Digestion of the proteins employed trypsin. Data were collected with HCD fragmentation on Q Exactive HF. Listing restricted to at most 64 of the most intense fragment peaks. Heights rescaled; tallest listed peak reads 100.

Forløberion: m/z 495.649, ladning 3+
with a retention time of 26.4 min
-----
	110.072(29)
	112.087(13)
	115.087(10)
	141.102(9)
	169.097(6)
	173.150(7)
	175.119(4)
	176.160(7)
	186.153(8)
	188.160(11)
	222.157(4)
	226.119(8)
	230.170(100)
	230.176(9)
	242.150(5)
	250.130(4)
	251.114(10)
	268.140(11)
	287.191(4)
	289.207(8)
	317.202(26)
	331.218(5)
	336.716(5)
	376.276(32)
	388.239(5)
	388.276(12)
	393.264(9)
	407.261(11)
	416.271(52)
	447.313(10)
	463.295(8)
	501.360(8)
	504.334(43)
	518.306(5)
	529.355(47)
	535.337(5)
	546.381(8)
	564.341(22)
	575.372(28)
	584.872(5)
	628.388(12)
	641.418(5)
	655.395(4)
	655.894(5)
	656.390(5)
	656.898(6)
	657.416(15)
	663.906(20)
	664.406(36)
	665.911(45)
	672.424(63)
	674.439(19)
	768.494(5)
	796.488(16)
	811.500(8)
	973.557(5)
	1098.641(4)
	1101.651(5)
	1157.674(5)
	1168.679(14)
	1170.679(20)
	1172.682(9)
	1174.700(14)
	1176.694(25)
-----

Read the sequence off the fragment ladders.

The precursor sits at m/z 495.649 with charge 3+, so the neutral mass is 1483.925 Da.

Stepping through the y ions from the C-terminus, beginning from water plus a proton (19.018):
y1 376.276: +357.258 = K(+229.16)
y2 447.313: +71.037 = A
y3 504.334: +57.021 = G
y4 575.372: +71.038 = A
y5 672.424: +97.052 = P
Delta (MH+ - last y): 812.51 = an open gap

The b-ion series, read from the N-terminus, with a start of 1.007 (one proton):
b1 317.202: +316.195 = S with the terminal +229.16
b2 416.271: +99.069 = V
b3 529.355: +113.084 = L/I
b4 657.416: +128.061 = Q

Between the cleavages of b 657.416 and y 672.424, by the precursor mass: 156.10 = R

Peptide matched to the spectrum: [+229.1629]-SVLQRPAGAK[+229.1629], computed mass 1483.924 Da. Caveat: nothing in these steps tells L from I.

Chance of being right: 0.99
Assignments:
* 112.09 = imm. R-NH3
* 141.10 = internal PA-CO
* 169.10 = internal PA
* 226.12 = internal PAG
* 230.17 = intact tag
* 242.15 = internal LQ
* 289.21 = a1
* 317.20 = b1
* 336.72 = y5(2+)
* 376.28 = y1
* 388.28 = a2
* 407.26 = b5(2+)
* 416.27 = b2
* 447.31 = y2
* 501.36 = a3
* 504.33 = y3
* 529.36 = b3
* 535.34 = y8(2+)
* 575.37 = y4
* 584.87 = y9(2+)
* 655.40 = y5-NH3
* 657.42 = b4
* 672.42 = y5
* 796.49 = b5-NH3
* 811.50 = y6-NH3